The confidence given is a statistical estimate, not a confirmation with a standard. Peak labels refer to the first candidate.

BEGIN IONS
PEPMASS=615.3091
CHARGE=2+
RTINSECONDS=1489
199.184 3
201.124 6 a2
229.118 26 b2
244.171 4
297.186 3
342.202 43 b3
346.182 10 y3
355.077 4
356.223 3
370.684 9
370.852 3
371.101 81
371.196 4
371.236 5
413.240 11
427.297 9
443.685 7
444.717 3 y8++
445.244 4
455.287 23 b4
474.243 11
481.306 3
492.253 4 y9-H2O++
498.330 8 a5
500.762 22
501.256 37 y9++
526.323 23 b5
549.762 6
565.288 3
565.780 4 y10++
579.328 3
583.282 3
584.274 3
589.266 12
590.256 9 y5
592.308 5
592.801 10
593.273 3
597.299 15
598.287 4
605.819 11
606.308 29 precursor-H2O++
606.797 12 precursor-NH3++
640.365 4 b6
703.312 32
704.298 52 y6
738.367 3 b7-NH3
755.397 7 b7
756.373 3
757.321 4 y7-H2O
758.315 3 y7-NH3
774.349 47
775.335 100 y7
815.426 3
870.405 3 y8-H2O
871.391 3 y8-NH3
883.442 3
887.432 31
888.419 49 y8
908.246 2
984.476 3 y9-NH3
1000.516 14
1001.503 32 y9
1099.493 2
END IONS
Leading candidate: VEIIANDQ(+0.98)GNR (prob. 0.45); else VEIIAN(+0.98)DQGNR (prob. 0.40)

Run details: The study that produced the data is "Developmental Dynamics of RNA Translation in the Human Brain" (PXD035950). The origin of the sample is Homo sapiens. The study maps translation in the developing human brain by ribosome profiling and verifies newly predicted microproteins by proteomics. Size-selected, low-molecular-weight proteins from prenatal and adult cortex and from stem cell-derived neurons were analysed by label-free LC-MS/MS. Recorded for this sample: material: cerebral cortex; time: adult. Enzymatic digestion was performed using trypsin. The spectra come from LTQ Orbitrap Velos, and fragmentation was by CID.